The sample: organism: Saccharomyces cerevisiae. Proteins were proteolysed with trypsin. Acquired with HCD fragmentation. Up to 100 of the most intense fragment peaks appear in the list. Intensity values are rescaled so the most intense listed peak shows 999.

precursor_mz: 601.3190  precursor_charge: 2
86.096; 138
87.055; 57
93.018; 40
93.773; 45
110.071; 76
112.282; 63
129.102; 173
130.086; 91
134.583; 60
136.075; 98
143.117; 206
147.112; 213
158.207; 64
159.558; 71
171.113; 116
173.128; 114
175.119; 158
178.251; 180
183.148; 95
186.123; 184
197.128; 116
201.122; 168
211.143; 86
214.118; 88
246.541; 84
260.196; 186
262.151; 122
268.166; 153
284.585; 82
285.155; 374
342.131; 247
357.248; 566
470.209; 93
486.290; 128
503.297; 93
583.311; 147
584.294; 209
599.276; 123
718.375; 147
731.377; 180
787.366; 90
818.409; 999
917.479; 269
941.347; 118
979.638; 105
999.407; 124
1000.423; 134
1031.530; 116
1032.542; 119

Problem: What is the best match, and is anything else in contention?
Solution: GLNVSNNQISR (0.99)

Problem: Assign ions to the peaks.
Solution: 86.096: imm(L/I) | 87.055: imm(N) | 143.117: a2 | 171.113: b2 | 175.119: y1 | 262.151: y2 | 285.155: b3 | 503.297: y4 | 731.377: y6 | 818.409: y7 | 917.479: y8 | 1031.530: y9 | 1032.542: y9 M+1

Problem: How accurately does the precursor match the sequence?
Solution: The theoretical m/z is 601.3178, which gives an error of +2.0 ppm.

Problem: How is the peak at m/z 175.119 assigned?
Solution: The ion y1 gives the peak at m/z 175.119; it corresponds to the last residue (R), charge 1+.

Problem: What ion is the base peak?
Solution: The peak at m/z 818.409 is assigned to y7, which represents the last 7 residues (SNNQISR), charge 1+.